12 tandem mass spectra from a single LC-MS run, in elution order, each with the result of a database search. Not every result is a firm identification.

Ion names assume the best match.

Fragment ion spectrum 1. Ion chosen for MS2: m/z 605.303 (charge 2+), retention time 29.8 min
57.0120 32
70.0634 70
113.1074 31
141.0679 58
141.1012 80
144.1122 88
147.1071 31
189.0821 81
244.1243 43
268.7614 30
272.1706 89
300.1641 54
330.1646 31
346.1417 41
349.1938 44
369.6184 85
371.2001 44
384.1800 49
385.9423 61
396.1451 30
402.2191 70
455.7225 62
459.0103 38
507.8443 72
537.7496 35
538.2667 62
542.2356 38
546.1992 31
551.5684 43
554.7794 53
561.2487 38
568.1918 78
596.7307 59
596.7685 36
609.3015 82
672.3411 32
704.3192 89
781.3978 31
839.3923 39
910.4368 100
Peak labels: 70.0634 imm(P) | 272.1706 a2 | 300.1641 b2 | 371.2001 b3 | 384.1800 y3-NH3 | 455.7225 y8²⁺ | 538.2667 y4 | 609.3015 y5 | 672.3411 b6 | 839.3923 y7 | 910.4368 y8
Putative peptide: LWATEAHPER (fairly confident, 90%)
Mods: none
Bond coverage: 4 of 9
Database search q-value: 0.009
Source protein: Putative NAD(P)H-dependent oxidoreductase 1 (L484_012247, W9RMY9)
Neutral mass: 1208.591 Da
Residues whose order the peaks leave open: L1-W2, T4-E5, H7-R10

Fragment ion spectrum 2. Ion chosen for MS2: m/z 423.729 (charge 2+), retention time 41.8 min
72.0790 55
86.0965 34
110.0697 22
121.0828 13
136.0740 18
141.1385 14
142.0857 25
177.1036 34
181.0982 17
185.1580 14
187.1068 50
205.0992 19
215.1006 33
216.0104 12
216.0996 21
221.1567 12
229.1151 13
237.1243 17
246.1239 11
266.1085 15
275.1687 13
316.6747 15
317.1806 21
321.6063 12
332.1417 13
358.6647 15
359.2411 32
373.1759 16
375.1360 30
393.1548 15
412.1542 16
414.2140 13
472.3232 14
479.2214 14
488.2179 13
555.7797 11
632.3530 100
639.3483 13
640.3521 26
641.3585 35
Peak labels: 72.0790 imm(V) | 86.0965 imm(L/I) | 187.1068 a2 | 215.1006 b2 | 359.2411 y3 | 375.1360 b3 | 472.3232 y4 | 488.2179 b4 | 632.3530 y5
Putative peptide: DVC(cam)LLAR (leaning, 80%)
Neutral mass: 845.443 Da

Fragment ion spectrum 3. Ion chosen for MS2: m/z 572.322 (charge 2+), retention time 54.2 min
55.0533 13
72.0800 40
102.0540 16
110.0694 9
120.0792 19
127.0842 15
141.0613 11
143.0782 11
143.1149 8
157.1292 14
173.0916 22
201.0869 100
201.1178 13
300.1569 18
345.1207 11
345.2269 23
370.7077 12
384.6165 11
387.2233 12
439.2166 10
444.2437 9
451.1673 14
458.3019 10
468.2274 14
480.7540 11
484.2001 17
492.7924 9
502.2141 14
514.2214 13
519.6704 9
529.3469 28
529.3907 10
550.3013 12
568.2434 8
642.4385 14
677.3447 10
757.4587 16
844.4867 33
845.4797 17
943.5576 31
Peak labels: 72.0800 imm(V) | 102.0540 imm(E) | 173.0916 a2 | 201.0869 b2 | 300.1569 b3 | 345.2269 y3 | 458.3019 y4 | 484.2001 b5-H2O | 502.2141 b5 | 529.3469 y5 | 642.4385 y6 | 757.4587 y7 | 844.4867 y8 | 943.5576 y9
Putative peptide: AEVSDIAIAVR (confident, 99%)
Mods: none
Bond coverage: 7 of 10
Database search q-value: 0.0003
Neutral mass: 1142.629 Da
Residues whose order the peaks leave open: A1-E2, A9-R11

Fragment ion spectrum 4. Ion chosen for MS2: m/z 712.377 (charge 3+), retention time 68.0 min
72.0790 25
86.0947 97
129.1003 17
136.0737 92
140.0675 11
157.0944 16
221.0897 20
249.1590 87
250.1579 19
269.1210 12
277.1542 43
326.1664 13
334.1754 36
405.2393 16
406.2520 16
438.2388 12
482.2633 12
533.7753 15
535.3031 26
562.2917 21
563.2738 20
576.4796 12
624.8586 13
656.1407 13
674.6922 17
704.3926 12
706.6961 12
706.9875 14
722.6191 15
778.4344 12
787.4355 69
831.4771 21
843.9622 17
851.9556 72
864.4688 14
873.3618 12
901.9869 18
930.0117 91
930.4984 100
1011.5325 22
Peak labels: 72.0790 imm(V) | 86.0947 imm(L/I) | 136.0737 imm(Y) | 249.1590 a2 | 277.1542 b2 | 334.1754 b3 | 438.2388 y4 | 535.3031 y5 | 562.2917 b5 | 706.6961 p-NH3³⁺ | 778.4344 y16-H2O²⁺ | 787.4355 y16²⁺ | 851.9556 y17²⁺ | 864.4688 y9 | 930.0117 y19²⁺ | 1011.5325 y20²⁺
Putative peptide: LYGVEPSESPVLSGGKPGPHK (fairly confident, 90%)
Mods: none
Bond coverage: 8 of 20
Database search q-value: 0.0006
Source protein: Cysteine synthase (L484_004464, W9QUJ4)
Neutral mass: 2134.109 Da
Residues whose order the peaks leave open: P6-L12, S13-K16, G18-K21

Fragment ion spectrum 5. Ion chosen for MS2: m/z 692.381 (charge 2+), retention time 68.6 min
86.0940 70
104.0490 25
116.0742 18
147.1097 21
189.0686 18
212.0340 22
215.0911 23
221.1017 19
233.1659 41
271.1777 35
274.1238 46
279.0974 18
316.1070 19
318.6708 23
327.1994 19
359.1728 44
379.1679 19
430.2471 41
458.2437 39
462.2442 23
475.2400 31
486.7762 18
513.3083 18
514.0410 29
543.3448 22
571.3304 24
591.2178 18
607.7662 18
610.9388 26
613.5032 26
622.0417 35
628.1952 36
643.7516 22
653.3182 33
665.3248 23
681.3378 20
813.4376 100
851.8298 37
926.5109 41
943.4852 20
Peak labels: 86.0940 imm(L/I) | 359.1728 b4 | 430.2471 a5 | 458.2437 b5 | 475.2400 y3 | 513.3083 y9²⁺ | 571.3304 b6 | 813.4376 y7 | 926.5109 y8
Putative peptide: GGMIVLPAGIYHR (fairly confident, 90%)
Mods: none
Bond coverage: 4 of 12
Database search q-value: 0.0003
Source protein: Acireductone dioxygenase (L484_013321, W9SLZ2)
Neutral mass: 1382.747 Da
Residues whose order the peaks leave open: G1-I4, P7-I10, Y11-R13

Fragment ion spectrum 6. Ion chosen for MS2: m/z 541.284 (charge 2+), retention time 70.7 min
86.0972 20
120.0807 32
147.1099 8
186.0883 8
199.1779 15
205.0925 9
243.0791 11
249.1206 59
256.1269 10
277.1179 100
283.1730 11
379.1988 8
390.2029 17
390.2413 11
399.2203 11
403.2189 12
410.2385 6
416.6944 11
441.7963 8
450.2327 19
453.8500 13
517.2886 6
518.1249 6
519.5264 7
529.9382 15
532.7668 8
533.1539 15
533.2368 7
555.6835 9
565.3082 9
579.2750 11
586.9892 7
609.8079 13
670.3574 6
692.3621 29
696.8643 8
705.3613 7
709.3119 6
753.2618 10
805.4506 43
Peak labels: 86.0972 imm(L/I) | 120.0807 imm(F) | 147.1099 y1 | 249.1206 a2 | 277.1179 b2 | 379.1988 y3 | 390.2029 b3 | 450.2327 y4 | 532.7668 p-NH3²⁺ | 579.2750 y5 | 692.3621 y6 | 805.4506 y7
Putative peptide: FEILEAMTK (confident, 99%)
Mods: none
Bond coverage: 6 of 8
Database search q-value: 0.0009
Neutral mass: 1080.553 Da
Residues whose order the peaks leave open: F1-E2, M7-T8

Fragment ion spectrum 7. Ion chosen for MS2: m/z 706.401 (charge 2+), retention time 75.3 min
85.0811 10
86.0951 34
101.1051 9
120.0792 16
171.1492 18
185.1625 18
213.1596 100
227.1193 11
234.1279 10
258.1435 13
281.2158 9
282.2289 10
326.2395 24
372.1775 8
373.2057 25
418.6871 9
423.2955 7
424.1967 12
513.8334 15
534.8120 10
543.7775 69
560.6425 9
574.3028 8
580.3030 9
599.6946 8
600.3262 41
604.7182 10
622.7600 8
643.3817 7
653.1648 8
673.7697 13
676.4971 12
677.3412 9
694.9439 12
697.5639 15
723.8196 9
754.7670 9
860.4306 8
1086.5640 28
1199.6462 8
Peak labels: 86.0951 imm(L/I) | 120.0792 imm(F) | 185.1625 a2 | 213.1596 b2 | 258.1435 y2-H2O | 326.2395 b3 | 373.2057 y3 | 423.2955 b4 | 543.7775 y9²⁺ | 600.3262 y5 | 1086.5640 y9 | 1199.6462 y10
Putative peptide: LVLPQFNNLPEK (fairly confident, 90%)
Mods: none
Bond coverage: 5 of 11
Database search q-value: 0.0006
Source protein: 2-oxoadipate dioxygenase/decarboxylase (L484_021088, W9R1L8)
Neutral mass: 1410.787 Da
Residues whose order the peaks leave open: L1-V2, Q5-N7, N8-L9, P10-K12

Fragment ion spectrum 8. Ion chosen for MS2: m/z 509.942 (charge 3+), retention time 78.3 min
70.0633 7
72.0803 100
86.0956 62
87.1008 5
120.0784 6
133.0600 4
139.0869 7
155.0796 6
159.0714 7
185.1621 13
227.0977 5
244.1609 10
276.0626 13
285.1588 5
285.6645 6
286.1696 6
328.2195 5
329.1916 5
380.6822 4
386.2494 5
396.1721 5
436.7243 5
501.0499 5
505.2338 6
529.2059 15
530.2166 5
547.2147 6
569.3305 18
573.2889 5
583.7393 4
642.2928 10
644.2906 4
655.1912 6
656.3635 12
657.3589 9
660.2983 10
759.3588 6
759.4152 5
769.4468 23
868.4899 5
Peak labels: 70.0633 imm(P) | 72.0803 imm(V) | 86.0956 imm(L/I) | 244.1609 y2 | 276.0626 b2 | 328.2195 internal LTI | 529.2059 b5-H2O | 547.2147 b5 | 569.3305 y5 | 642.2928 b6-H2O | 656.3635 y6 | 660.2983 b6 | 759.3588 b7 | 769.4468 y7
Putative peptide: DC(cam)GLTIVLSPEVPK (confident, 99%)
Mods: carbamidomethylation on C2
Bond coverage: 7 of 13
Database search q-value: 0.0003
Neutral mass: 1526.804 Da
Residues whose order the peaks leave open: D1-C2, G3-T5, P10-V12, P13-K14

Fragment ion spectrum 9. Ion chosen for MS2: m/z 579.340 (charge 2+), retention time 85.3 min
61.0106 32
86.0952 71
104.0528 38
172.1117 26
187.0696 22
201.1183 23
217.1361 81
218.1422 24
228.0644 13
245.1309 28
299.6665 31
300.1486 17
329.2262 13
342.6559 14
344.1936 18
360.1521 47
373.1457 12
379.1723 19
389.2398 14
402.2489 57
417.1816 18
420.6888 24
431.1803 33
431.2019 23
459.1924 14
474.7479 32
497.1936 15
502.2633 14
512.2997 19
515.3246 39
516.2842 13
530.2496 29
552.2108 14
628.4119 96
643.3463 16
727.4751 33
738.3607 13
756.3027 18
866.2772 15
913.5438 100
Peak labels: 86.0952 imm(L/I) | 104.0528 imm(M) | 187.0696 internal DA | 217.1361 a2 | 218.1422 a2 13C | 245.1309 b2 | 360.1521 b3 | 402.2489 y3 | 431.2019 b4 | 515.3246 y4 | 628.4119 y5 | 643.3463 b6 | 727.4751 y6 | 913.5438 y8
Putative peptide: MLDAVLLNLR (confident, 99%)
Mods: none
Bond coverage: 6 of 9
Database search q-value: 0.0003
Source protein: NADP-dependent alkenal double bond reductase P2 (L484_020362, W9S476)
Neutral mass: 1156.665 Da
Residues whose order the peaks leave open: M1-L2, N8-R10

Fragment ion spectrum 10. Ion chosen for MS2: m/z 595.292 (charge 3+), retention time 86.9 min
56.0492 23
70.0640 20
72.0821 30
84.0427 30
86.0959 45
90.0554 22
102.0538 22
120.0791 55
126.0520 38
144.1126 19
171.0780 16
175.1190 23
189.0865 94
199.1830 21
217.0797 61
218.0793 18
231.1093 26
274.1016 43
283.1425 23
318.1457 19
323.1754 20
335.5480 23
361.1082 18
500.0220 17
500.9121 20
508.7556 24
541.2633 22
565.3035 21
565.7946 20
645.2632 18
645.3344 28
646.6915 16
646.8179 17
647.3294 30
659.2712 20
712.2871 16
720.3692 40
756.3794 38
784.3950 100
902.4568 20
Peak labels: 72.0821 imm(V) | 84.0427 imm(E-H2O) | 86.0959 imm(L/I) | 102.0538 imm(E) | 120.0791 imm(F) | 175.1190 y1 | 189.0865 a2 | 217.0797 b2 | 274.1016 b3 | 323.1754 y5²⁺ | 508.7556 y8²⁺ | 565.3035 y9²⁺ | 645.3344 y5 | 646.8179 y10²⁺ | 720.3692 y11²⁺ | 784.3950 y13²⁺ | 902.4568 y7
Putative peptide: SEGAFYLNWAVHSFR (confident, 99%)
Mods: none
Bond coverage: 9 of 14
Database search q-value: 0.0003
Source protein: 5-methyltetrahydropteroyltriglutamate--homocysteine S-methyltransferase (A0A7M1Y783)
Neutral mass: 1782.854 Da
Residues whose order the peaks leave open: S1-E2, W9-A10, V11-F14

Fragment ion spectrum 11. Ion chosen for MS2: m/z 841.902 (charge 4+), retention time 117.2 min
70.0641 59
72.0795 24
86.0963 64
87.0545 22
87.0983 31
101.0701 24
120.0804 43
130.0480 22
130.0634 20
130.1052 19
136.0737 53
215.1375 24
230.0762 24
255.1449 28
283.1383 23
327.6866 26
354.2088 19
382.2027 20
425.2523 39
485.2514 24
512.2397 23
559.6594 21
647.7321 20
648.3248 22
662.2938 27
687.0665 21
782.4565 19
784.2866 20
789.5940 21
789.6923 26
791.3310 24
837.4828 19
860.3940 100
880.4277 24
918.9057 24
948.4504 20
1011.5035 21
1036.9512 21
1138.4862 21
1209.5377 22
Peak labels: 70.0641 imm(P) | 72.0795 imm(V) | 86.0963 imm(L/I) | 87.0545 a2 | 101.0701 imm(Q) | 120.0804 imm(F) | 136.0737 imm(Y) | 230.0762 internal DN | 255.1449 a4 | 283.1383 b4 | 382.2027 b5 | 485.2514 y3 | 512.2397 y7²⁺ | 648.3248 y4 | 791.3310 y12-NH3²⁺ | 837.4828 b10 | 860.3940 y6 | 1138.4862 y8 | 1209.5377 y9
Putative peptide: GGPAVASILAIGTANPDNFFNQADYPDYYFR (fairly confident, 90%)
Mods: none
Bond coverage: 9 of 30
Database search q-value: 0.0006
Source protein: Stilbene synthase 10 (STS10, A0A1B2LQT6)
Neutral mass: 3363.579 Da
Residues whose order the peaks leave open: G1-A4, A6-A10, I11-Q22, P26-D27, Y29-R31

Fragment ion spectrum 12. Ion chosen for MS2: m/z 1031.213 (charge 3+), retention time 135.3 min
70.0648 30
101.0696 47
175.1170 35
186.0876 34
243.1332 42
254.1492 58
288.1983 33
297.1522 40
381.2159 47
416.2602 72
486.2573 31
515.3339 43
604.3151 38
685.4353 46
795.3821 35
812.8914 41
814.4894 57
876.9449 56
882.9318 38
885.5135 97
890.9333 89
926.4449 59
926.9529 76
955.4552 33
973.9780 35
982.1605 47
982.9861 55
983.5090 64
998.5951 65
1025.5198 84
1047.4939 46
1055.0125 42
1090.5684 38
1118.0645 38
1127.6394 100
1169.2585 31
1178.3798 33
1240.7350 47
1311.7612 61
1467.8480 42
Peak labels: 70.0648 imm(P) | 101.0696 imm(Q) | 175.1170 y1 | 243.1332 internal IE | 254.1492 b3-H2O | 288.1983 y2 | 416.2602 y4 | 515.3339 y5 | 685.4353 y7 | 812.8914 b16²⁺ | 814.4894 y8 | 885.5135 y9 | 890.9333 b18²⁺ | 926.4449 b19²⁺ | 926.9529 b19²⁺ 13C | 973.9780 b20-H2O²⁺ | 982.9861 b20²⁺ | 998.5951 y10 | 1025.5198 p-NH3³⁺ | 1047.4939 b21²⁺ | 1127.6394 y11 | 1240.7350 y12 | 1311.7612 y13 | 1467.8480 y15
Putative peptide: VTATPHLGASTMEAQEGVAIEIAEAVVGALR (fairly confident, 90%)
Mods: none
Bond coverage: 12 of 30
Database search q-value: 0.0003
Source protein: D-3-phosphoglycerate dehydrogenase (L484_027470, W9RY65)
Neutral mass: 3090.617 Da
Residues whose order the peaks leave open: V1-E16, G17-V18, A25-V26, G28-A29

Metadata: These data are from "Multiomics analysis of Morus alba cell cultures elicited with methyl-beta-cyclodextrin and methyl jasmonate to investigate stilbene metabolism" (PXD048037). Material from Morus alba was analysed. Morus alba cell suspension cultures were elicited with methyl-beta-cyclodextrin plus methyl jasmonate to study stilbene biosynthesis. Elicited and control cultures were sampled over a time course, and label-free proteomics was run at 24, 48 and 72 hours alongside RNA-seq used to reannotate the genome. Sample details: material: suspension culture cells; extract: total protein, phenol extraction, tryptic digest. The digesting enzyme was trypsin. Instrument = 6550 iFunnel Q-TOF LC/MS; fragmentation = CID.